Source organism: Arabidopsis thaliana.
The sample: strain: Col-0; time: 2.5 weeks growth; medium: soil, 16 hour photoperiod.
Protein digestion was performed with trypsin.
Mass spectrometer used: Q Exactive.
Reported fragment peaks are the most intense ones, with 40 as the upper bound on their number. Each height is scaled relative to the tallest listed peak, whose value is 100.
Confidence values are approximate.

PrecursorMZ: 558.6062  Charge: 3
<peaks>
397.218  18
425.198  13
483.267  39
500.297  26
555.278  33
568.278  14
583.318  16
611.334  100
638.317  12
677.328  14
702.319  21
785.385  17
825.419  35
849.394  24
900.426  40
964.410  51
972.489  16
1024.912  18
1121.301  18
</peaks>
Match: TRPQQVDFM[+15.9949]SAYSK
Conf.: fairly high, 90%
Runners-up: none found
Formula: C72H112N20O24S; Monoisotopic mass: 1672.7879 Da; Precursor mass error: +5.3 ppm; Explained intensity: 69%; Bonds covered: 6 of 13; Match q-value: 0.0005; Neutral mass: 1672.797 Da
Assigned peaks:
<peaks>
397.218  18 <unassigned>
425.198  13 <y7(2+)>
483.267  39 <b4>
500.297  26 <unassigned>
555.278  33 <y5>
568.278  14 <unassigned>
583.318  16 <unassigned>
611.334  100 <b5>
638.317  12 <y6-64>
677.328  14 <unassigned>
702.319  21 <y6>
785.385  17 <y7-64>
825.419  35 <b7>
849.394  24 <y7>
900.426  40 <unassigned>
964.410  51 <y8>
972.489  16 <b8>
1024.912  18 <unassigned>
1121.301  18 <unassigned>
</peaks>